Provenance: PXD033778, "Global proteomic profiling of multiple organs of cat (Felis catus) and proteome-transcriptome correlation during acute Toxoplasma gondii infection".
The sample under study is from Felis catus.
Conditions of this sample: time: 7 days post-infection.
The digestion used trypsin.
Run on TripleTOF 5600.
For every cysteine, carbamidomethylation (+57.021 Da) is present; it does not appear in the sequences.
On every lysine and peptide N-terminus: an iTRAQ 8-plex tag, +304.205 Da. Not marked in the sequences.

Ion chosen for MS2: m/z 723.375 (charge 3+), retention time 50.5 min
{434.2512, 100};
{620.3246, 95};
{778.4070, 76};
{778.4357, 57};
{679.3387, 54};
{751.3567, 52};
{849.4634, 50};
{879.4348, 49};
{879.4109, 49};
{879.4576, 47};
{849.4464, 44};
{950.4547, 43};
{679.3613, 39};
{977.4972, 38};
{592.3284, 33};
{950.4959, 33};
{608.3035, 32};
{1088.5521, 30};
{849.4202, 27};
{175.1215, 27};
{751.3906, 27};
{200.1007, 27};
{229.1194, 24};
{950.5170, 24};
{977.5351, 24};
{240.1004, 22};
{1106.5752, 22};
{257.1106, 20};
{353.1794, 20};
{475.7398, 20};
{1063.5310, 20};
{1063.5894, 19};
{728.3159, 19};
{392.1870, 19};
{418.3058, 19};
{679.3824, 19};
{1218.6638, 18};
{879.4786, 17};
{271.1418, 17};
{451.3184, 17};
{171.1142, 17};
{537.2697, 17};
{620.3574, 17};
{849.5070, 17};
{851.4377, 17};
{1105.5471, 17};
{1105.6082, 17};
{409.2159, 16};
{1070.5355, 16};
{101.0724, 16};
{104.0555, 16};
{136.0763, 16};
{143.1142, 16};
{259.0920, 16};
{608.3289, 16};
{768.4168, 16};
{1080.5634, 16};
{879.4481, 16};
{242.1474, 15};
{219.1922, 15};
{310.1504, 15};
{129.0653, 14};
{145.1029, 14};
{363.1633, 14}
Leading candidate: EWMQALQQAVAAQYAR
Assignment confidence: 99%
Next best: none found
Molecular formula: C89[13C]7H150N27[15N]O27S; Theoretical neutral mass: 2167.1151 Da; Explained intensity: 46%; Bonds covered: 14 of 15; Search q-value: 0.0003; Precursor neutral mass: 2167.103 Da
Peaks accounted for: b1 434.2512 | b2 620.3246 | y7 778.4070 | b3 751.3567 | y8 849.4634 | b4 879.4348 | b5 950.4547 | y6 679.3613 | a2 592.3284 | y5 608.3035 | y10-NH3 1088.5521 | y1 175.1215 | y9 977.5351 | b6 1063.5310 | y3-NH3 392.1870 | y11 1218.6638 | y4 537.2697 | y10 1105.5471 | y3 409.2159 | imm M 104.0555 | imm Y 136.0763 | int AVA 242.1474 | int AQY 363.1633